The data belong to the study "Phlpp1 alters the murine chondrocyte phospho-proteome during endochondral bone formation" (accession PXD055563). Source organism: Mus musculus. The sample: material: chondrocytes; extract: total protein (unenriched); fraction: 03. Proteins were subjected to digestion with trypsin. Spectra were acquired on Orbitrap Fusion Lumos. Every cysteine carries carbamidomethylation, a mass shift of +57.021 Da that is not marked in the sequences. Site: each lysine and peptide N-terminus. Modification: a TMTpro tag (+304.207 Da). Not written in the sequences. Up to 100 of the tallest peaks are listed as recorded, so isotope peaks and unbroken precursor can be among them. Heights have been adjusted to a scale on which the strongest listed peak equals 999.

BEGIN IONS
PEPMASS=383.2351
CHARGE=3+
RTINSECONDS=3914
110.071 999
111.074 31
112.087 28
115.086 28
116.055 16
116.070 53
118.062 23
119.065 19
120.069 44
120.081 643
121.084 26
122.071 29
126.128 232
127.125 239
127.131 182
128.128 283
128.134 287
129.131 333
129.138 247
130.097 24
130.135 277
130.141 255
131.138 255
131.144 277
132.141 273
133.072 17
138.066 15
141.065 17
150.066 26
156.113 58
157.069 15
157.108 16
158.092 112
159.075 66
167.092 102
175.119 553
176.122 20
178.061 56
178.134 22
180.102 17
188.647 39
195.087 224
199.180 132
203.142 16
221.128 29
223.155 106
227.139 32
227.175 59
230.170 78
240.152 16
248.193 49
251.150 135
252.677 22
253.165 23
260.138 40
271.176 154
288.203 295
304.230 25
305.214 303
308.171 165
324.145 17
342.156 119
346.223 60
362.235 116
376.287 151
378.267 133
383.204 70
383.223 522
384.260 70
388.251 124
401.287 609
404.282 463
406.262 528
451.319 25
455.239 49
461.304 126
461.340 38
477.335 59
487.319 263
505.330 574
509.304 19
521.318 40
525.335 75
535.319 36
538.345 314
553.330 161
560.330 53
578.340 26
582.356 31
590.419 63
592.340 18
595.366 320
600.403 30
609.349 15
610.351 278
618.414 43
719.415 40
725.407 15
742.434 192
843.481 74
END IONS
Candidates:
#1 TFGHLLR | 99%
Molecular formula: C47[13C]7H87N13[15N]2O12; Calculated mass: 1146.6834 Da; Bonds covered: 6 of 6; Protein match: 26S proteasome non-ATPase regulatory subunit 2 (Psmd2, Q8VDM4); Position in protein: 674-680; Taxon: Mus musculus; Measured neutral mass: 1146.683 Da; Stretches of unproven order: none
Matched peaks: imm(H) = 110.07; imm(H) iso1 = 111.07; imm(R-NH3) = 112.09; imm(F) = 120.08; imm(F) iso1 = 121.08; tag reporter = 126.13; tag reporter = 127.13; tag reporter = 127.13; tag reporter = 128.13; tag reporter = 128.13; tag reporter = 129.13; tag reporter = 129.14; tag reporter = 130.14; tag reporter = 130.14; tag reporter = 131.14; tag reporter = 131.14; tag reporter = 132.14; y1-H2O = 157.11; y1-NH3 = 158.09; internal GH-CO = 167.09; y1 = 175.12; y1 iso1 = 176.12; internal GH = 195.09; internal LL-CO = 199.18; internal HL-CO = 223.16; internal LL = 227.18; internal HL = 251.15; y2-NH3 = 271.18; y2 = 288.20; whole tag = 305.21; internal GHL = 308.17; internal FGH = 342.16; a1 = 378.27; y3 = 401.29; b1 = 406.26; internal FGHL = 455.24; y4-NH3 = 521.32; a2 = 525.34; b2-H2O = 535.32; y4 = 538.35; b2 = 553.33; y5-NH3 = 578.34; a3 = 582.36; b3-H2O = 592.34; y5 = 595.37; b3 = 610.35; y6-NH3 = 725.41; y6 = 742.43